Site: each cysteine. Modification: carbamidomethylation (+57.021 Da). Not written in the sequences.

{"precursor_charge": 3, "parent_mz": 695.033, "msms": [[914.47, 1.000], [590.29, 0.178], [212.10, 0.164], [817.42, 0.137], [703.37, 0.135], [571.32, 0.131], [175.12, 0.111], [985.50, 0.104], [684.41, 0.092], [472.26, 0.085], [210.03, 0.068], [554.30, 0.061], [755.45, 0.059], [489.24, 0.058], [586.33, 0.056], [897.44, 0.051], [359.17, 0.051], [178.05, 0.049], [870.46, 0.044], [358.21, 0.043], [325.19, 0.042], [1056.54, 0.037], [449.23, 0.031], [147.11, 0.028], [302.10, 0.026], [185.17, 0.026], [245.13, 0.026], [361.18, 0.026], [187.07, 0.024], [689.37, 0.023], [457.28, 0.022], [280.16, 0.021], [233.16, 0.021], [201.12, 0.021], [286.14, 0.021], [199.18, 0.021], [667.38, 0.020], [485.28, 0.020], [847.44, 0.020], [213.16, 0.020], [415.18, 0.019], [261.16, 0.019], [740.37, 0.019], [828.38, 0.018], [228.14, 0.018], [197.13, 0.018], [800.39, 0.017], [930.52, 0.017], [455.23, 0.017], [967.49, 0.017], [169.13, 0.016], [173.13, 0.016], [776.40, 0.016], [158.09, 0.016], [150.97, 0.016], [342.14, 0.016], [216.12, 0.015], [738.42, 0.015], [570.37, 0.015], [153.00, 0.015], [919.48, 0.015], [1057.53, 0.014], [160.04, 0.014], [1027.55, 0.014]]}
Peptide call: NPFLVLADDALPNITQADR
ID confidence: 0.99
Monoisotopic mass: 2082.0746 Da | Matched intensity: 85% | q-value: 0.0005 | Source protein: Carnitine O-acetyltransferase YAT2 (YAT2, P40017) | Organism: Saccharomyces cerevisiae | Precursor neutral mass: 2082.077 Da | Residues the ladder does not order: N1-P2, A17-D18
Peak labels:
158.09  y1-NH3
175.12  y1
185.17  int LV-CO
187.07  int AD
212.10  b2
213.16  int LV
228.14  int NI
233.16  int FL-CO
245.13  int PF
261.16  int FL
302.10  int ADD
325.19  int LPN
342.14  b3-NH3
358.21  int PFL
359.17  b3
361.18  y3
415.18  int LADD
449.23  y8-NH3^2+
455.23  b4-NH3
457.28  int PFLV
472.26  b4
489.24  y4
554.30  b5-NH3
570.37  int PFLVL
571.32  b5
590.29  y5
667.38  b6-NH3
684.41  b6
689.37  parent-NH3^3+
703.37  y6
738.42  b7-NH3
755.45  b7
800.39  y7-NH3
817.42  y7
870.46  b8
897.44  y8-NH3
914.47  y8
967.49  b9-H2O
985.50  b9
1027.55  y9
1056.54  b10

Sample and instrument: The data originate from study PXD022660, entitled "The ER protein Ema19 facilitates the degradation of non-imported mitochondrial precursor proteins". The study covers Chlamydomonas reinhardtii and Saccharomyces cerevisiae. The study asks how the ER membrane protein Ema19 affects the fate of mitochondrial precursor proteins that fail to be imported in yeast. Experimental condition: material: cell lysate; medium: full medium with 2% glucose; extract: GFP-Trap co-immunoprecipitation, on-bead tryptic digest. Proteolysis was carried out with trypsin. Mass spectrometer used: Q Exactive HF. Fragment m/z values are singly charged equivalents where a charge could be assigned, and as recorded otherwise.